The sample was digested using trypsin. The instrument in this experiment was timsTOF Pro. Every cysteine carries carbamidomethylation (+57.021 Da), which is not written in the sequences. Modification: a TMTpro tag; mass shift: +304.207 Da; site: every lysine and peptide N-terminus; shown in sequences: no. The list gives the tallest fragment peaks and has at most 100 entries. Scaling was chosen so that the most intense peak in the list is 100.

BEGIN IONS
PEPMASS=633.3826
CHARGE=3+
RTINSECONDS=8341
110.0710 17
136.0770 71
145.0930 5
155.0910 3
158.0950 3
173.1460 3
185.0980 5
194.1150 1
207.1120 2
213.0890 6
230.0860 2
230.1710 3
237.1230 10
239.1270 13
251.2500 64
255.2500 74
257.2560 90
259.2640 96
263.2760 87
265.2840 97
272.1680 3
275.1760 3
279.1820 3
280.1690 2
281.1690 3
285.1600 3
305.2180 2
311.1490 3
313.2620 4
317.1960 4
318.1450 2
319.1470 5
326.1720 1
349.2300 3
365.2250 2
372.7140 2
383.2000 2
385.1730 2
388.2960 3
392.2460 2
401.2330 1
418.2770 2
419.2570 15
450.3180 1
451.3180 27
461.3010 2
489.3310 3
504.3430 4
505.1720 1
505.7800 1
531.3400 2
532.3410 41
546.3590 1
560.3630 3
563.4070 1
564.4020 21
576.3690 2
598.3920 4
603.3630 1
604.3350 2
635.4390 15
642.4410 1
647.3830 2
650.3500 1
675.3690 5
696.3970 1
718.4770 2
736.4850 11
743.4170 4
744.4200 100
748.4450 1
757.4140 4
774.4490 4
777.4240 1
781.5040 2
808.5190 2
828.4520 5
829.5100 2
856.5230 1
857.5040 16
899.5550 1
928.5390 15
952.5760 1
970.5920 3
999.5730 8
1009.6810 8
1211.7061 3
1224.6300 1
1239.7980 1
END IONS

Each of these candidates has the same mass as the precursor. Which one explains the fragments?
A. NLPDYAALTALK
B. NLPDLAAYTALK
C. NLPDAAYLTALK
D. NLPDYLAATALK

Candidate B, NLPDLAAYTALK. Matched b and y fragment ions: 7 for A, 12 for B, 7 for C and 7 for D.

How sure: 0.99
Fragment assignments: 136.0770: immonium Y; 326.1720: internal LPD; 419.2570: b1; 451.3180: y1; 504.3430: a2; 532.3410: b2; 564.4020: y2; 635.4390: y3; 718.4770: y4-H2O; 736.4850: y4; 744.4200: b4; 829.5100: a5; 857.5040: b5; 899.5550: y5; 928.5390: b6; 952.5760: y6-H2O; 970.5920: y6; 999.5730: b7